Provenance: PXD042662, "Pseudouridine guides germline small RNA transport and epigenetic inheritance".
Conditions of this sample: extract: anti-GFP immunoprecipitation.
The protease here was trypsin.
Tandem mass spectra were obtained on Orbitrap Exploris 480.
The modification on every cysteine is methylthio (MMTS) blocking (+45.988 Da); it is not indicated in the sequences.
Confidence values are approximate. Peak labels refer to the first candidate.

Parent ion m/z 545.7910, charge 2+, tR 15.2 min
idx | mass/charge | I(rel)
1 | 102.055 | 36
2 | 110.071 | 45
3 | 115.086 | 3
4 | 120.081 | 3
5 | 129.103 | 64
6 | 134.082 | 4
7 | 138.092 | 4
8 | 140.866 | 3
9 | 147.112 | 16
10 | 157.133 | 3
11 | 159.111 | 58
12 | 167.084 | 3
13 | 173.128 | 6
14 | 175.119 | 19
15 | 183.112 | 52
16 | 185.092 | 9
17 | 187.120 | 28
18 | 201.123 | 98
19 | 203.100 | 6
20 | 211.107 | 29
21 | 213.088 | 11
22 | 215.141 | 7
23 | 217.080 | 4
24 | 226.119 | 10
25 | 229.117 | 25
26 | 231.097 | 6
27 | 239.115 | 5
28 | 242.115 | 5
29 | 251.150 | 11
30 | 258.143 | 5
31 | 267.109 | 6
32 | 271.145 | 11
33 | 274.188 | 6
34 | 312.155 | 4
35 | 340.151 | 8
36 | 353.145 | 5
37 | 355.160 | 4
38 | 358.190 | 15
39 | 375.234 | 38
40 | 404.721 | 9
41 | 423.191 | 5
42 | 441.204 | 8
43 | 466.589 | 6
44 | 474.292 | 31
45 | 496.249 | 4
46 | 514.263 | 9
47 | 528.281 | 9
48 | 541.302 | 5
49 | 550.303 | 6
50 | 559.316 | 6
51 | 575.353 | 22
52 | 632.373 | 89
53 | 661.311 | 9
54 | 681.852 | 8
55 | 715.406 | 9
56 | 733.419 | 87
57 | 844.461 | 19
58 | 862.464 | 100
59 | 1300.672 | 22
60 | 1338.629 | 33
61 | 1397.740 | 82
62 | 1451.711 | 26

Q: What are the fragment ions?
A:
| m/z | ion |
|---|---|
| 175.119 | y1+ +R |
| 274.188 | y2+ +V |
| 375.234 | y3+ +T |
| 575.353 | y5+ +TV |
| 632.373 | y6+ +G |
| 733.419 | y7+ +T |
| 862.464 | y8+ +E |
| 229.117 | b2+ +EV |
| 715.406 | y7-H2O+ |
| 211.107 | b2-H2O+ |
| 340.151 | b3-H2O+ |
| 102.055 | a1+ |
| 201.123 | a2+ |
| 213.088 | internal ET-H2O |
| 231.097 | internal ET |
| 258.143 | internal GTV |

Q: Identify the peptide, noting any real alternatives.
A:
1. EVETGTVTVR: 0.99

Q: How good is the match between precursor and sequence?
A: Theoretical m/z 545.7906; mass error +0.8 ppm.

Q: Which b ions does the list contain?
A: b2.